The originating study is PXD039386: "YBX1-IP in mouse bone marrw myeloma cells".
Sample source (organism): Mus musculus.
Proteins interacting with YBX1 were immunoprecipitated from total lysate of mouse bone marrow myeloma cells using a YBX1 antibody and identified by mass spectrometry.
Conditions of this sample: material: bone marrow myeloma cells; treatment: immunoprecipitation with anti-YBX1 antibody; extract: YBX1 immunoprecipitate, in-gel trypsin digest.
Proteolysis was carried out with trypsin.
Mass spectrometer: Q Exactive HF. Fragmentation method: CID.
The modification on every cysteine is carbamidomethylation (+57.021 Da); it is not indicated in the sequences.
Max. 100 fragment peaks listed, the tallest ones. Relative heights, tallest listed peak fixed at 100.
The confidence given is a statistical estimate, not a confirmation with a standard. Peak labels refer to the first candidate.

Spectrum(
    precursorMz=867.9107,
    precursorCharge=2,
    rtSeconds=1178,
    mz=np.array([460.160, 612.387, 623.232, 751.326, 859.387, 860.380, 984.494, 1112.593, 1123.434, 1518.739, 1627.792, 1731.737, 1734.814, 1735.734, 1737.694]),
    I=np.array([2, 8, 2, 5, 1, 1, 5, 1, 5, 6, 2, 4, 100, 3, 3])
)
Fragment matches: 612.39 y5; 984.49 y8 +PCD; 1112.59 y9 +K; 1518.74 y13; 460.16 b5; 623.23 b6 +Y; 751.33 b7 +K; 1123.43 b10 +PCD; 859.39 p-NH3^2+; 1734.81 p
Assignment: TDGEGYKPCDPQVIR (fairly high)
Mods: only the fixed ones | Molecular formula: C73H115N21O26S | Theoretical neutral mass: 1733.8043 Da | Taxon: Mus musculus | Cleavage: one end was not made by the enzyme | Stretches of unproven order: T1-D2, G3-G5, P8-D10, P11-R15